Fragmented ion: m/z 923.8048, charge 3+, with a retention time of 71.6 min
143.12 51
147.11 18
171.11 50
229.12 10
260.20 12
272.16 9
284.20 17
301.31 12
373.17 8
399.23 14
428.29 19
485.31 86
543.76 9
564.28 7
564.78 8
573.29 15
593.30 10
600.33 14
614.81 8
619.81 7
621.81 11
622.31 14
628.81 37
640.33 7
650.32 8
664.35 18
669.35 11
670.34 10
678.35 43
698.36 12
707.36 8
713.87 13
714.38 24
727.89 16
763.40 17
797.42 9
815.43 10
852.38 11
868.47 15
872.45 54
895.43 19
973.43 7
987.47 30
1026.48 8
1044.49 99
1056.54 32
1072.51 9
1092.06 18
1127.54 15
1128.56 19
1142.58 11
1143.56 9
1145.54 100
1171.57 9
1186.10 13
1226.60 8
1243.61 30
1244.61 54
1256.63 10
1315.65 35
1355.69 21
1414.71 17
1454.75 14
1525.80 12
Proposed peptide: GIIDSTAGEQRQVVAVTGDGTNDGPALK - high, 99%
Modified residues: none
Monoisotopic mass: 2768.3941 Da
Precursor error: -0.5 ppm
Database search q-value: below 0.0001
Source protein: Plasma membrane calcium-transporting ATPase 4 (Atp2b4, Q6Q477)
Protein positions: 768-795
Taxon: Mus musculus
Precursor neutral mass: 2768.393 Da
Residues the ladder does not order: G1-I2, G8-R11, P25-A26
Ion assignments:
143.12 51 a2
147.11 18 y1
171.11 50 b2
229.12 10 ID internal
260.20 12 y2
272.16 9 AVT internal
284.20 17 b3
301.31 12 unknown
373.17 8 VTGD internal
399.23 14 b4
428.29 19 y4
485.31 86 y5
543.76 9 unknown
564.28 7 unknown
564.78 8 b11++
573.29 15 unknown
593.30 10 unknown
600.33 14 y6
614.81 8 unknown
619.81 7 b12-H2O++
621.81 11 unknown
622.31 14 unknown
628.81 37 b12++
640.33 7 b7-H2O
650.32 8 unknown
664.35 18 unknown
669.35 11 b13-H2O++
670.34 10 unknown
678.35 43 b13++
698.36 12 unknown
707.36 8 unknown
713.87 13 unknown
714.38 24 y7
727.89 16 b14++
763.40 17 b15++
797.42 9 y8-H2O
815.43 10 y8
852.38 11 unknown
868.47 15 unknown
872.45 54 y9
895.43 19 unknown
973.43 7 unknown
987.47 30 y10
1026.48 8 y11-H2O
1044.49 99 y11
1056.54 32 y21++
1072.51 9 unknown
1092.06 18 y22++
1127.54 15 y12-H2O
1128.56 19 b11
1142.58 11 y23++
1143.56 9 unknown
1145.54 100 y12
1171.57 9 b24++
1186.10 13 y24++
1226.60 8 y13-H2O
1243.61 30 y25++
1244.61 54 y13
1256.63 10 b12
1315.65 35 y14
1355.69 21 b13
1414.71 17 y15
1454.75 14 b14
1525.80 12 b15

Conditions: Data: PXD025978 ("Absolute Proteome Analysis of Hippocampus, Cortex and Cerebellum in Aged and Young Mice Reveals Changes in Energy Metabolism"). Origin (species): Mus musculus. Conditions of this sample: strain: C57BL/10J; extract: SDS lysate, MED FASP LysC and trypsin digest. The digest was prepared with trypsin. The mass spectrometer used was Q Exactive HF, with HCD as the fragmentation method.